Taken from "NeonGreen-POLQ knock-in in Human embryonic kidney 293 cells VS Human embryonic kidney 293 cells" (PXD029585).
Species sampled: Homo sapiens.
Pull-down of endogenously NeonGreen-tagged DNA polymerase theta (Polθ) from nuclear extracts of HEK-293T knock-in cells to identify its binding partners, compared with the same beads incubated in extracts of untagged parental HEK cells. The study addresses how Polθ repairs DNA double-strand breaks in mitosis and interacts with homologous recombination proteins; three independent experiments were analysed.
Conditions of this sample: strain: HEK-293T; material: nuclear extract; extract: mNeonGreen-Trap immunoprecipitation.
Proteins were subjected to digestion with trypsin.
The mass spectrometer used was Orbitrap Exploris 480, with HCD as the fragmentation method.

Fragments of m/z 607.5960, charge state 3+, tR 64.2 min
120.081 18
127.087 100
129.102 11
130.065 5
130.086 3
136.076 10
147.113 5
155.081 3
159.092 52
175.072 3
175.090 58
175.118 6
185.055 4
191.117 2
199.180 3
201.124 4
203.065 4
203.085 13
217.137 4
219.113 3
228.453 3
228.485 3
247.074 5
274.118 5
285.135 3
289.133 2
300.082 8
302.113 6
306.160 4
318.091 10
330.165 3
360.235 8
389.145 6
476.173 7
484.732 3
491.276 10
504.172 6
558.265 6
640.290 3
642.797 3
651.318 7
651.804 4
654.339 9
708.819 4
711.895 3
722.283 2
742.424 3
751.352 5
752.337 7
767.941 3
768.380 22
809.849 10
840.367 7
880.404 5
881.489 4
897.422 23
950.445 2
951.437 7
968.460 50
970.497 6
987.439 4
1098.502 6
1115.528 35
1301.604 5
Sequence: AMDSDWFAENYMGRK - almost certain, 99%
Elemental formula: C79H113N21O25S2
Monoisotopic mass: 1819.7658 Da
Precursor mass error: +0.2 ppm
Explained intensity: 70%
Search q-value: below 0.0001
Taxon: Homo sapiens
Residues the ladder does not order: A1-M2, G13-R14
Peak labels:
ion	m/z
imm F	120.081
y1-H2O	129.102
y1-NH3	130.086
imm Y	136.076
y1	147.113
imm W	159.092
int(DS-CO)	175.072
a2	175.090
int(DS-H2O)	185.055
int(FA-CO)	191.117
int(DS)	203.065
b2	203.085
int(FA)	219.113
int(MD)	247.074
int(DW-CO)	274.118
int(DSD-H2O)	300.082
int(DW)	302.113
int(DSD)	318.091
y3	360.235
int(SDW)	389.145
y8(2+)	484.732
y4	491.276
int(DSDW)	504.172
y9(2+)	558.265
y10-NH3(2+)	642.797
y5	654.339
y11(2+)	708.819
y6-NH3	751.352
y12(2+)	752.337
y6	768.380
y13(2+)	809.849
y7-NH3	880.404
y7	897.422
y8-H2O	950.445
y8-NH3	951.437
y8	968.460
y9-NH3	1098.502
y9	1115.528
y10	1301.604